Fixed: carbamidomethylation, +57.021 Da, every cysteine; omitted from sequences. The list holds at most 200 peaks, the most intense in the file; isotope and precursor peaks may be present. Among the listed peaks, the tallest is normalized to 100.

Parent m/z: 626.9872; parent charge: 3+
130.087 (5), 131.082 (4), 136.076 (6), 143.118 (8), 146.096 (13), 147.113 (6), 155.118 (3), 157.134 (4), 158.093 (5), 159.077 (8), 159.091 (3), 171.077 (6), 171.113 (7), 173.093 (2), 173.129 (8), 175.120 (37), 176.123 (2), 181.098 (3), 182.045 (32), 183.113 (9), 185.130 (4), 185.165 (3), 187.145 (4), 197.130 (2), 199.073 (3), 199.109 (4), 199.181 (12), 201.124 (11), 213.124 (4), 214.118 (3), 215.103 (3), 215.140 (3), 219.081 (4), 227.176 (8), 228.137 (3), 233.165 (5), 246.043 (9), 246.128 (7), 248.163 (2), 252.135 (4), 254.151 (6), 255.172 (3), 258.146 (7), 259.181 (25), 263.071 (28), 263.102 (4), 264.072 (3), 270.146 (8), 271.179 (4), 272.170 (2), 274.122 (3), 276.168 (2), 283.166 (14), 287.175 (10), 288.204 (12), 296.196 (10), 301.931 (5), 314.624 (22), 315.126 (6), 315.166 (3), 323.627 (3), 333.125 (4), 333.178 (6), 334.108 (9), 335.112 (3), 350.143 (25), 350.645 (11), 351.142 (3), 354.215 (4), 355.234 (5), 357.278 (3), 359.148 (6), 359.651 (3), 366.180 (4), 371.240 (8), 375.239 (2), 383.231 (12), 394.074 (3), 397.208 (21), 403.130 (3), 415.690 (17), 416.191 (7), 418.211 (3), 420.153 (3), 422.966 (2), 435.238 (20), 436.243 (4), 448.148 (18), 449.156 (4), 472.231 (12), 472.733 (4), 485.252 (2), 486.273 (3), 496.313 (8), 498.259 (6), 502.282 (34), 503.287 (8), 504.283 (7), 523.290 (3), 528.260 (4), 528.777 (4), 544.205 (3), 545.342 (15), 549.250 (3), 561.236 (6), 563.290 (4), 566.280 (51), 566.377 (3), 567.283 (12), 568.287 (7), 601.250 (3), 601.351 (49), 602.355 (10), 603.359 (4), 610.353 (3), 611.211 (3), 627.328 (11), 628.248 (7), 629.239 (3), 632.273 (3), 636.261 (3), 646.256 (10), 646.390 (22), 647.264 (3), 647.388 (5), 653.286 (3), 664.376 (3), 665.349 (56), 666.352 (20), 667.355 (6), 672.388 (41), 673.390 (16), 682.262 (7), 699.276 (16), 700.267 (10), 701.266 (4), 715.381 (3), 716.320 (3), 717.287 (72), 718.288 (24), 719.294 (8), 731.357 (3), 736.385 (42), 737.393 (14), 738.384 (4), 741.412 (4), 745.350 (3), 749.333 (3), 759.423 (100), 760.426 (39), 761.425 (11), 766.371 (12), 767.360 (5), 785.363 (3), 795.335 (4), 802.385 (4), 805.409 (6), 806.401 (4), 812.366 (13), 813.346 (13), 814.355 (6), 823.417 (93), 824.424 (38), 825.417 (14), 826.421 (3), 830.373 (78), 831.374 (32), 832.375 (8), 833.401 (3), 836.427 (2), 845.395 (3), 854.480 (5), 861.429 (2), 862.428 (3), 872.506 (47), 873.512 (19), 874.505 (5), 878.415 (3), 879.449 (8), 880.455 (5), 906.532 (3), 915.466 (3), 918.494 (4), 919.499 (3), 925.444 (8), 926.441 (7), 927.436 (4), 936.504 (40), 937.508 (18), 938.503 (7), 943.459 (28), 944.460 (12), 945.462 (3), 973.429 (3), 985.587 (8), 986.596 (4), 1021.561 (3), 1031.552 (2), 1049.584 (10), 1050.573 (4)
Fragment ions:
y1 175.120
y2 288.204
y3 435.238
y4 566.280
y5 665.349
y5(2+) 333.178
y6 736.385
y7 823.417
y8 936.504
y9 1049.584
b2 263.071
b3 334.108
b4 448.148
b6 646.256
b7 717.287
b8 830.373
b9 943.459
y1-17 158.093
y2-17 271.179
y3-64 371.240
y3-17 418.211
y4-64 502.282
y4-17 549.250
y5-64 601.351
y6-64 672.388
y7-64 759.423
y7-18 805.409
y7-17 806.401
y8-64 872.506
y8-18 918.494
y9-64 985.587
b2-64 199.073
b7-64 653.286
b7-18 699.276
b7-17 700.267
b8-64 766.371
b8-18 812.366
b8-17 813.346
b9-18 925.444
a4 420.153
a9 915.466
int SA-28 131.082
int AV-28 143.118
int AL-28 157.134
int SA 159.077
int AV 171.113
int TA 173.093
int LS-28 173.129
int PT-18 181.098
int LS-18 183.113
int AL 185.130
int PT 199.109
int LL-28 199.181
int LS 201.124
int M[+15.9949]A 219.081
int LL 227.176
int PTA-18 252.135
int SAV 258.146
int PTA 270.146
int M[+15.9949]AN 333.125
int PTAL 383.231
int PTALL 496.313
y1+i 176.123
b2+i 264.072
b3+i 335.112
y3+i 436.243
y4-64+i 503.287
y4+i 567.283
y4+2i 568.287
y5-64+i 602.355
y5-64+2i 603.359
b6+i 647.264
y5+i 666.352
y5+2i 667.355
y6-64+i 673.390
b7-17+i 701.266
b7+i 718.288
b7+2i 719.294
y6+i 737.393
y7-64+i 760.426
y7-64+2i 761.425
b8-17+i 814.355
y7+i 824.424
b8+i 831.374
b8+2i 832.375
y8-64+i 873.512
y8-18+i 919.499
b9-18+i 926.441
b9-18+2i 927.436
y8+i 937.508
b9+i 944.460
b9+2i 945.462
y9-64+i 986.596
First choice: DM[+15.9949]ANPTALLLSAVMM[+15.9949]LR
Conf.: high
Lower-ranked matches: DM[+15.9949]ANPTALLLSAVM[+15.9949]MLR [very low]
The site of the modification is ambiguous.
Modified residues: oxidation on M2 and oxidation on M15
Chemical formula: C79H139N21O25S3
Share of listed intensity explained: 71%
From protein: Isocitrate dehydrogenase [NAD] subunit alpha, mitochondrial (IDH3A, P50213)
Residues: 300-316

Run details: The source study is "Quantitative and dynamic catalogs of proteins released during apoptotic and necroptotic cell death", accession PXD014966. The sample is from Homo sapiens. The study maps proteins released by human myeloid cells undergoing TNF-induced apoptosis or necroptosis using label-free proteomics in time-course experiments. These runs are total proteomes of cells treated with vehicle, a caspase inhibitor, or TNF plus a SMAC mimetic for 1 to 7 hours. Recorded for this sample: time: 3 h; method: label-free. Proteolytic enzyme: trypsin. Fragment ions were generated by HCD.